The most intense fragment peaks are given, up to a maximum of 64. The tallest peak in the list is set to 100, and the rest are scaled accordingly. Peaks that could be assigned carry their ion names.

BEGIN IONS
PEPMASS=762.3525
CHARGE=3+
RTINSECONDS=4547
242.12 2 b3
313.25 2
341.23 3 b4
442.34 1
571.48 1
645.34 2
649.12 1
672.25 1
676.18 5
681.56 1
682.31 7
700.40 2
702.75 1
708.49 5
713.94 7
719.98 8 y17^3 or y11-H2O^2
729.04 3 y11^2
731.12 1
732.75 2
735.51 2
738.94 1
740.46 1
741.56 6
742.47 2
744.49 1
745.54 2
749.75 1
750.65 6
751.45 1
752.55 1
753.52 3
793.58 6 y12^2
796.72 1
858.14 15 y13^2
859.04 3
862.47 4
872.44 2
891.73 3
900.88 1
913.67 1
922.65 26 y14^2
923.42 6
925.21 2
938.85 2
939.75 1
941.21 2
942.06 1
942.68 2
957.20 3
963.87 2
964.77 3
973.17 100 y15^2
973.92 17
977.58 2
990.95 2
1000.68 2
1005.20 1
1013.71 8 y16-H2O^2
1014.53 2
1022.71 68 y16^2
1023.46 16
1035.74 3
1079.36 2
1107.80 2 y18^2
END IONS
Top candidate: AGIVTEEELQEYM[Oxidation]DHFVMK
Match probability: 50%
Alternative assignments: AGIVTEEELQEYMDHFVM[Oxidation]K, probability 50%
The fragments leave the site open.
Precursor neutral mass: 2284.036 Da

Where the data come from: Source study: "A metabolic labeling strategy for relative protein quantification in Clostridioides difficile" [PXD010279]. The biological source of the sample is Clostridioides difficile 630. Recorded for this sample: strain: 630Δerm; material: cells; extract: cytosolic protein fraction; medium: brain heart infusion (BHI) complex medium; time: late exponential phase; internal standard: 15N-labelled cells grown on 15N-CDCM. Enzyme used for proteolysis: trypsin. The mass spectrometer used was LTQ Orbitrap Velos, with CID as the fragmentation method. Fragments were measured at unit resolution, so match them within 0.5 m/z.